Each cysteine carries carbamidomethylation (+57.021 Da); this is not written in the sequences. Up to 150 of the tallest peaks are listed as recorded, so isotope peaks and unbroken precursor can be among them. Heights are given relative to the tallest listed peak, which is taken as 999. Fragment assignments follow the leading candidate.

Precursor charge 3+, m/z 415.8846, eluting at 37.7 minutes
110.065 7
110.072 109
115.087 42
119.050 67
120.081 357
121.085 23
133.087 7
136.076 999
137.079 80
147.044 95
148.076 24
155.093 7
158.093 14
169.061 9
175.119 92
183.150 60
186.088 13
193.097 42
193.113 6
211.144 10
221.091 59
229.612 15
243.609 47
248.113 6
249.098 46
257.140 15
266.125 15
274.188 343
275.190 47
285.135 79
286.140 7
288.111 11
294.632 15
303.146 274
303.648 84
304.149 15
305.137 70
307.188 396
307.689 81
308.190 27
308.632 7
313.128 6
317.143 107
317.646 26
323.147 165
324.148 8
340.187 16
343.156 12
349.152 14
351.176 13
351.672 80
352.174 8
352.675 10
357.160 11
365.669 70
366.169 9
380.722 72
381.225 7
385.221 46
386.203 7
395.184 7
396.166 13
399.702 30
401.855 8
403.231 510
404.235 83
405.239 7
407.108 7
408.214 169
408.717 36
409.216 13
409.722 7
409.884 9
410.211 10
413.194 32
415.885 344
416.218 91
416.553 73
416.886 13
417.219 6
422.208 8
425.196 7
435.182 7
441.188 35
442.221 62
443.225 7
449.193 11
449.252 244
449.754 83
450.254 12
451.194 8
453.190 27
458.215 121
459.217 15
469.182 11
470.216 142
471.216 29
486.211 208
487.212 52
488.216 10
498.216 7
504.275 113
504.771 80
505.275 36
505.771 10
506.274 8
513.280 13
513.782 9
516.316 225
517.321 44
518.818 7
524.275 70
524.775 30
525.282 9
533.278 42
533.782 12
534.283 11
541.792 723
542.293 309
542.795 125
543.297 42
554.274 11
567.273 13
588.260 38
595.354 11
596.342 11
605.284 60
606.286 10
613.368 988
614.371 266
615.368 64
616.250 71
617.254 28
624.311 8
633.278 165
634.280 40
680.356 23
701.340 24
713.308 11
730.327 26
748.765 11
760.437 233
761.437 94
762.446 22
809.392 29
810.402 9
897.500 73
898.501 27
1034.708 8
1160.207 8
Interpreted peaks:
ion	m/z
immonium H	110.072
immonium F	120.081
immonium F 13C	121.085
immonium Y	136.076
immonium Y 13C	137.079
y1-NH3	158.093
y1	175.119
int(PI-CO)	183.150
int(GQ)	186.088
a2	193.097
y3-H2O++	193.113
int(PI)	211.144
b2	221.091
b4++	243.609
int(HF-CO)	257.140
int(QH)	266.125
y2	274.188
y2 13C	275.190
int(HF)	285.135
int(HF) 13C	286.140
y5++	307.188
y5++ 13C	307.689
y5++ 13C2	308.190
b5-NH3++	308.632
b5++	317.143
b5++ 13C	317.646
int(GQH)	323.147
int(GQH) 13C	324.148
int(PIE)	340.187
b3	349.152
b6-NH3++	357.160
b6++	365.669
b6++ 13C	366.169
y6++	380.722
y6++ 13C	381.225
y3-H2O	385.221
y3-NH3	386.203
y3	403.231
y3 13C	404.235
y3 13C2	405.239
parent-H2O+++	409.884
parent-NH3+++	410.211
int(QHF)	413.194
parent+++	415.885
parent+++ 13C	416.218
parent+++ 13C2	416.553
parent+++ 13C3	416.886
b7++	422.208
y7++	449.252
y7++ 13C	449.754
y7++ 13C2	450.254
a4	458.215
a4 13C	459.217
b4-NH3	469.182
int(GQHF)	470.216
int(GQHF) 13C	471.216
b4	486.211
b4 13C	487.212
b4 13C2	488.216
y8-H2O++	504.275
y8-NH3++	504.771
y8-NH3++ 13C	505.275
y8-NH3++ 13C2	505.771
y8-NH3++ 13C3	506.274
y8++	513.280
y8++ 13C	513.782
y4	516.316
y4 13C	517.321
y9-NH3++	533.278
y9-NH3++ 13C	533.782
y9-NH3++ 13C2	534.283
y9++	541.792
y9++ 13C	542.293
y9++ 13C2	542.795
y9++ 13C3	543.297
y5-H2O	595.354
y5-NH3	596.342
a5	605.284
a5 13C	606.286
y5	613.368
y5 13C	614.371
b5-NH3	616.250
b5-NH3 13C	617.254
b5	633.278
b5 13C	634.280
b6-NH3	713.308
b6	730.327
y6	760.437
y6 13C	761.437
y6 13C2	762.446
y7	897.500
y7 13C	898.501
Peptide: YGQHFPIEVR
ID confidence: 0.99
Monoisotopic mass: 1244.6302 Da; Precursor error: +1.4 ppm; Observed mass: 1244.632 Da; Order not shown by the fragments: none

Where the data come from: The sample material stems from Homo sapiens. Spectra were acquired by HCD fragmentation.